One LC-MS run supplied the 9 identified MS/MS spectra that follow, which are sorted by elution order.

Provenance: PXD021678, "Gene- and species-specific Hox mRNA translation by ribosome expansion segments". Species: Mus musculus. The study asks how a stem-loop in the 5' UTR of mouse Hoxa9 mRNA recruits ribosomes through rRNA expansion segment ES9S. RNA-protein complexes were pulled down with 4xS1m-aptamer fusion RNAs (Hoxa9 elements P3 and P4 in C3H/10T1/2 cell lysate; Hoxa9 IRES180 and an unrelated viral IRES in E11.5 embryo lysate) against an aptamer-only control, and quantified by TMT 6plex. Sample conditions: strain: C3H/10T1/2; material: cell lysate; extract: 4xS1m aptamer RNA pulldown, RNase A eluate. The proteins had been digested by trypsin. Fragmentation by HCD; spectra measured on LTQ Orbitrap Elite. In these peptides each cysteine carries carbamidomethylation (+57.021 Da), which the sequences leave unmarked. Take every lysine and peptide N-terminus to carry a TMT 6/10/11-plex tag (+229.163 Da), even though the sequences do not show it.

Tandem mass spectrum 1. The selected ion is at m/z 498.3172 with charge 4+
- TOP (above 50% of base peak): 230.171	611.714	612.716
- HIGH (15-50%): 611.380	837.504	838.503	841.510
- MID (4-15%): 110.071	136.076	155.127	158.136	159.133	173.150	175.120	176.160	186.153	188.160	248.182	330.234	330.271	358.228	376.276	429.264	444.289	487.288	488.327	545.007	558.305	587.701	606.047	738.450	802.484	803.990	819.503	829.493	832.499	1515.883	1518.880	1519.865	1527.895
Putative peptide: QAEKNVEKK, very likely
Formula: C77[13C]16H160N18[15N]4O24
Intensity explained: 27%
Interpreted peaks:
230.171  intact tag
330.234  a1
358.228  b1
376.276  y1
429.264  b2
545.007  y8(3+)
558.305  b3

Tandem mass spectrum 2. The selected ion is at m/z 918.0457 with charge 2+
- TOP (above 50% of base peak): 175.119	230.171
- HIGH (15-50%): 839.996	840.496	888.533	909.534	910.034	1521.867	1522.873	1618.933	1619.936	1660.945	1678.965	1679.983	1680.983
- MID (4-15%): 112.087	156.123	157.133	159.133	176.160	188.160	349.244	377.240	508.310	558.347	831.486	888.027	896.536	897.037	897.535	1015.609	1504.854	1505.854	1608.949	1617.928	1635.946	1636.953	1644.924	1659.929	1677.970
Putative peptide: FKGSHVFTAARR, very likely
Formula: C78[13C]8H137N23[15N]2O19
Intensity explained: 45%
Interpreted peaks:
112.087  R-NH3 immonium
175.119  y1
230.171  intact tag
349.244  a1
377.240  b1
909.534  precursor-NH3(2+)
910.034  precursor-NH3(2+) M+1
1015.609  b5
1504.854  b10
1505.854  b10 M+1
1660.945  b11

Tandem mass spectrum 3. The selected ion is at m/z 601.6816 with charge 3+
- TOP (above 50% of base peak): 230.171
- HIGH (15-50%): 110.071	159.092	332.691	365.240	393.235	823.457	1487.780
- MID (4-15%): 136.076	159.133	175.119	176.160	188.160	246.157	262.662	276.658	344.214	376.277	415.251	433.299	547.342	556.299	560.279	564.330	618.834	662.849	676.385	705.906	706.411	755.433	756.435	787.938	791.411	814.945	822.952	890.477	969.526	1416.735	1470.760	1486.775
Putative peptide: YYKVDENGK, near certain
Formula: C74[13C]12H134N15[15N]3O23
Intensity explained: 44%
Interpreted peaks:
136.076  Y immonium
230.171  intact tag
365.240  a1
376.277  y1
393.235  b1
433.299  y2
547.342  y3
556.299  b2
564.330  b5(2+)
676.385  y4
705.906  y8(2+)
706.411  y8(2+) M+1
791.411  y5
890.477  y6

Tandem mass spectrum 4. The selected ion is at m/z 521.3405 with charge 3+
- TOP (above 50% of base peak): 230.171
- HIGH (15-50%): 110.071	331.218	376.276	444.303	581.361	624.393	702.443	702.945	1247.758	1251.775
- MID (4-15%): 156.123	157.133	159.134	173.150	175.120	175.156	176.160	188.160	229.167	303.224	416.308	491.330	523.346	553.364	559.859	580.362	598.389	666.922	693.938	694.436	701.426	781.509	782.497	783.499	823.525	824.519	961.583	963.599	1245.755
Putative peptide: TLHKTFK, near certain
Formula: C65[13C]12H127N14[15N]3O16
Intensity explained: 52%
Interpreted peaks:
110.071  H immonium
230.171  intact tag
303.224  a1
331.218  b1
376.276  y1
416.308  a2
444.303  b2
491.330  y4(2+)
523.346  y2
553.364  a3
559.859  y5(2+)
581.361  b3
624.393  y3
781.509  precursor(2+)

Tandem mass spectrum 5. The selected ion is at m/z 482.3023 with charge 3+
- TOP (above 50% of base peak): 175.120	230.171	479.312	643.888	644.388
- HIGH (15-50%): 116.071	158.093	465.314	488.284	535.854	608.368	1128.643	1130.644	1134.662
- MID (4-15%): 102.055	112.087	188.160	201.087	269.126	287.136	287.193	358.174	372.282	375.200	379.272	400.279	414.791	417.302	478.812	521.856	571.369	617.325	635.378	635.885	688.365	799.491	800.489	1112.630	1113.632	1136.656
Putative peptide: GLKAELAER, near certain
Formula: C58[13C]8H115N15[15N]2O18
Intensity explained: 53%
Interpreted peaks:
102.055  E immonium
112.087  R-NH3 immonium
158.093  y1-NH3
175.120  y1
201.087  internal AE
230.171  intact tag
287.136  y2-NH3
287.193  b1
358.174  y3-NH3
372.282  a2
375.200  y3
379.272  b3(2+)
400.279  b2
414.791  b4(2+)
479.312  b5(2+)
488.284  y4
535.854  b6(2+)
571.369  b7(2+)
617.325  y5
688.365  y6

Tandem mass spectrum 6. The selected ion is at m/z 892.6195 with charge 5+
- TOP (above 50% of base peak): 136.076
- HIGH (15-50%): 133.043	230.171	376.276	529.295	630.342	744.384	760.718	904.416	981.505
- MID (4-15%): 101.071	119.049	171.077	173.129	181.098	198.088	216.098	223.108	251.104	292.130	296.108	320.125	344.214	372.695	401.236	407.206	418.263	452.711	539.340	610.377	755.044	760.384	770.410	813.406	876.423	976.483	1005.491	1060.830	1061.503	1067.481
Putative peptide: NGQTNCYQSYSTMSITDCRETGSSKYPNCAYK, very likely
Formula: C178[13C]12H295N48[15N]3O64S4
Intensity explained: 81%
Interpreted peaks:
101.071  Q immonium
133.043  C(cam) immonium
136.076  Y immonium
198.088  internal TN-H2O
216.098  internal TN
223.108  internal SY-CO
230.171  intact tag
251.104  internal SY
292.130  internal YQ
344.214  b1
376.276  y1
401.236  b2
529.295  b3
539.340  y2
610.377  y3
630.342  b4
744.384  b5
760.384  y15(3+)
760.718  y15(3+) M+1
770.410  y4
876.423  a6
904.416  b6
976.483  y21(3+)
981.505  y6
1005.491  y22(3+)
1067.481  b7

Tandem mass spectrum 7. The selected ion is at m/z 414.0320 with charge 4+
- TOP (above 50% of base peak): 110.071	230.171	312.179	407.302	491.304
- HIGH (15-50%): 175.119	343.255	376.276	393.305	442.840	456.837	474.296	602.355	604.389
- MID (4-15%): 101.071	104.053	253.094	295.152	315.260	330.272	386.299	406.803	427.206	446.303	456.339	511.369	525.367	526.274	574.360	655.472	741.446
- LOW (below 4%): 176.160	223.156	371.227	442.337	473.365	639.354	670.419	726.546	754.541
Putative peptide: LIKVHLDK, near certain
Formula: C69[13C]12H140N15[15N]3O17
Intensity explained: 60%
Interpreted peaks:
110.071  H immonium
230.171  intact tag
315.260  a1
343.255  b1
371.227  y4(2+)
376.276  y1
407.302  b3(2+)
456.339  b2
456.837  b4(2+)
491.304  y2
525.367  b5(2+)
604.389  y3
741.446  y4

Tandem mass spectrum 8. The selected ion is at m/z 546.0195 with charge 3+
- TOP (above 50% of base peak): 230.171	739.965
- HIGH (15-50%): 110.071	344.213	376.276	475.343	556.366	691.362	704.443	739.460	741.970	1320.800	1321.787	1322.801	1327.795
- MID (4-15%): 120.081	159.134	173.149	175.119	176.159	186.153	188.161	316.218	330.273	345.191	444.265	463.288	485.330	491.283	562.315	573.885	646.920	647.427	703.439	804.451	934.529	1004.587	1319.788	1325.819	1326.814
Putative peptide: NFAELKVK, near certain
Formula: C68[13C]12H133N14[15N]3O18
Intensity explained: 43%
Interpreted peaks:
120.081  F immonium
230.171  intact tag
316.218  a1
344.213  b1
376.276  y1
463.288  a2
475.343  y2
491.283  b2
562.315  b3
646.920  y7(2+)
647.427  y7(2+) M+1
691.362  b4
804.451  b5

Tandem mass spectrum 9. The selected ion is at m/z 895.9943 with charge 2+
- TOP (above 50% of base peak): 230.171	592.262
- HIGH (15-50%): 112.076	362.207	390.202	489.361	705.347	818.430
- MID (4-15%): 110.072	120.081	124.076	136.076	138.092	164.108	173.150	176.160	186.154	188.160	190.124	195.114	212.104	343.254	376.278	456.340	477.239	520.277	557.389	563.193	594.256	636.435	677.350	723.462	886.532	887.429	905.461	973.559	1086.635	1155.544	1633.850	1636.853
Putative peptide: CSDIISYSFKL, near certain
Formula: C76[13C]8H133N15[15N]2O23S
Intensity explained: 70%
Interpreted peaks:
120.081  F immonium
136.076  Y immonium
230.171  intact tag
362.207  a1
390.202  b1
477.239  b2
489.361  y2
592.262  b3
636.435  y3
677.350  a4
705.347  b4
723.462  y4
818.430  b5
886.532  y5
905.461  b6
973.559  y6
1086.635  y7